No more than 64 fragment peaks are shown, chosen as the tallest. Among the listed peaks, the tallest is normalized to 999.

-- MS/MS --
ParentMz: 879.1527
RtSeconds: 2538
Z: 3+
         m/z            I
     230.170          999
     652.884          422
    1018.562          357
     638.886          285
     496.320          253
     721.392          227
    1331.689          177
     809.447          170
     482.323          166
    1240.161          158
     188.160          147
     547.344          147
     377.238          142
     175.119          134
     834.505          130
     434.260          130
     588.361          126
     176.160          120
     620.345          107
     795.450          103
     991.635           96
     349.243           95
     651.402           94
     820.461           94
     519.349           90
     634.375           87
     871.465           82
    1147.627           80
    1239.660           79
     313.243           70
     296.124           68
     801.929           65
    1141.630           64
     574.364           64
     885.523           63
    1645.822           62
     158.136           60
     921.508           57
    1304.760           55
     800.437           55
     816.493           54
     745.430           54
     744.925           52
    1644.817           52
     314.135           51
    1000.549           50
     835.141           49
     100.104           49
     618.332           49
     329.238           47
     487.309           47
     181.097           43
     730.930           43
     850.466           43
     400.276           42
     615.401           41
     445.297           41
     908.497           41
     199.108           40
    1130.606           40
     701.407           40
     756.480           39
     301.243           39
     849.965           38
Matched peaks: y3 620.345, y4 721.392, y5 820.461, y6 921.508, y7 1018.562, y10 1331.689, y13 1644.817, b1 377.238, b2 434.260, b3 547.344, b4 634.375, b5 991.635, b5++ 496.320, b7++ 588.361, b8 1304.760, b8++ 652.884, b9++ 701.407, b10++ 744.925, b11++ 809.447, b13++ 908.497, y7-H2O 1000.549, b11-H2O++ 800.437, a1 349.243, a3 519.349, PT-H2O internal 181.097, PT internal 199.108, PSE-H2O internal 296.124, PSE internal 314.135, SK(+229.16) internal 445.297, K(+229.16)E internal 487.309, GLSK(+229.16) internal 615.401, PTVTK(+229.16) internal 756.480, PTVTK(+229.16)E internal 885.523, intact tag 230.170, b10++ isotope 745.430, y13 isotope 1645.822
Proposed peptides:
#1 (+229.16)-FGLSK(+229.16)PSEPSEPTVTK(+229.16)ED, probability 0.99
Modified residues: a TMT 6/10/11-plex tag on the N-terminus, a TMT 6/10/11-plex tag on K5 and a TMT 6/10/11-plex tag on K16 | Chemical formula: C109[13C]12H194N23[15N]3O38 | Mass error: +0.1 ppm | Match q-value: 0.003 | Protein's organism: Mus musculus | Precursor neutral mass: 2634.436 Da | Specificity: one end was not made by the enzyme

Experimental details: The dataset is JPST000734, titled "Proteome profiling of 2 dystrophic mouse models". Species sampled: Mus musculus. Sample details: strain: C57BL/6 background; material: tibialis anterior muscle; health: mixed: healthy and Duchenne muscular dystrophy models; multiplexed genotypes: wild type, mdx, mdx52 (3 mice each); fraction: IEF fraction 59. Protein digestion was performed with trypsin. MS2 spectra: HCD, acquired on Q Exactive.